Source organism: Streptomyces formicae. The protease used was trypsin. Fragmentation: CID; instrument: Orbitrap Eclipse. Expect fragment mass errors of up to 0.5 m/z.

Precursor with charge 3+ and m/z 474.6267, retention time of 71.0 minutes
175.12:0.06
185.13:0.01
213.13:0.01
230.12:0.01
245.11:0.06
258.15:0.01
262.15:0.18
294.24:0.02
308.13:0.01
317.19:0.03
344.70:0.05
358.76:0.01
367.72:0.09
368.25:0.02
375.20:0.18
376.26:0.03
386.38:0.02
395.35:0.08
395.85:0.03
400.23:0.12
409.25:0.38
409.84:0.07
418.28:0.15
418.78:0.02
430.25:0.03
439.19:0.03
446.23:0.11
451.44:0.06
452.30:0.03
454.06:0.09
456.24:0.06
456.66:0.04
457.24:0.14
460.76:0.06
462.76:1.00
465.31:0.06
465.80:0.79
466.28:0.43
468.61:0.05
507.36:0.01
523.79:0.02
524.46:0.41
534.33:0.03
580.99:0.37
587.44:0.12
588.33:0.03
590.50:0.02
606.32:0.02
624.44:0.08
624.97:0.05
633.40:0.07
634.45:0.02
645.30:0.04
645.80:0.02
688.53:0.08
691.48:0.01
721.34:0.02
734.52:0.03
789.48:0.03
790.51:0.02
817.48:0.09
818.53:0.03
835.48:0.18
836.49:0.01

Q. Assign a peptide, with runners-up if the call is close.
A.
- [TMTpro]-AGTVTTIVLSR (prob. 0.99)

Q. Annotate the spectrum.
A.
175.12	y1
262.15	y2
375.20	y3
587.44	y5
688.53	y6
344.70	y6(2+)
789.48	y7
395.35	y7(2+)
534.33	b3
633.40	b4
734.52	b5
367.72	b5(2+)
835.48	b6
418.28	b6(2+)
524.46	b8(2+)
580.99	b9(2+)
624.44	b10(2+)
245.11	y2-NH3
457.24	y4-NH3
817.48	b6-H2O
409.25	b6-H2O(2+)
465.80	b7-H2O(2+)
588.33	y5 isotope
634.45	b4 isotope
790.51	y7 isotope
818.53	b6-H2O isotope
836.49	b6 isotope